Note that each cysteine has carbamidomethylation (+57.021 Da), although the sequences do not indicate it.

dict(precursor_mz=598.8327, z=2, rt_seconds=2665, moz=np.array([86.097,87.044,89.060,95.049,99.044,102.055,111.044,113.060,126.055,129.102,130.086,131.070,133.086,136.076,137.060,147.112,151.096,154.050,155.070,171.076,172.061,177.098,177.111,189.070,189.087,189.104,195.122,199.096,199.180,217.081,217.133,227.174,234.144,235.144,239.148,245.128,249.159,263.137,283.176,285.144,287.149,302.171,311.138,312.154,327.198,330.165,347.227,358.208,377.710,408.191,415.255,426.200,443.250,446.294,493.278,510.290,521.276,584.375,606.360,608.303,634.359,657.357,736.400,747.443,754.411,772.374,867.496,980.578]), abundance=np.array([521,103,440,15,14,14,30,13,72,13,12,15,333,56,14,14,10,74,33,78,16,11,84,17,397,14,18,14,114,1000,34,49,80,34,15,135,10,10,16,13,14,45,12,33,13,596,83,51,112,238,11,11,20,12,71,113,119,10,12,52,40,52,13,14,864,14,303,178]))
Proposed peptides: {"SEILPFYLSK": 0.99}
PTMs: none
Theoretical neutral mass: 1195.6489 Da
Matched intensity: 75%
Backbone bonds with an ion: 8 of 9
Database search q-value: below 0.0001
From protein: glutathione transferase (NEZAVI_LOCUS15187, A0A9P0HT12)
Organism: Nezara viridula
Neutral mass: 1195.651 Da
Fragment assignments: 147.112 -> y1; 234.144 -> y2; 347.227 -> y3; 510.290 -> y4; 657.357 -> y5; 754.411 -> y6; 377.710 -> y6^2+; 867.496 -> y7; 980.578 -> y8; 217.081 -> b2; 330.165 -> b3; 443.250 -> b4; 129.102 -> y1-H2O; 130.086 -> y1-NH3; 736.400 -> y6-H2O; 312.154 -> b3-H2O; 189.087 -> a2; 302.171 -> a3; 415.255 -> a4; 199.180 -> int IL-CO; 217.133 -> int PF-CO; 227.174 -> int IL; 245.128 -> int PF; 311.138 -> int FY; 408.191 -> int PFY; 521.276 -> int LPFY; 608.303 -> int PFYLS; 86.097 -> immonium L/I; 102.055 -> immonium E; 136.076 -> immonium Y

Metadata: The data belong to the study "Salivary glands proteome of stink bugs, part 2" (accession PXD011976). Sampled organism(s): Nezara viridula. Experimental condition: material: salivary glands; sex and stage: mature female; extract: soluble protein extract, trypsin digest. Digestion of the proteins employed trypsin. The instrument used was Q Exactive Plus.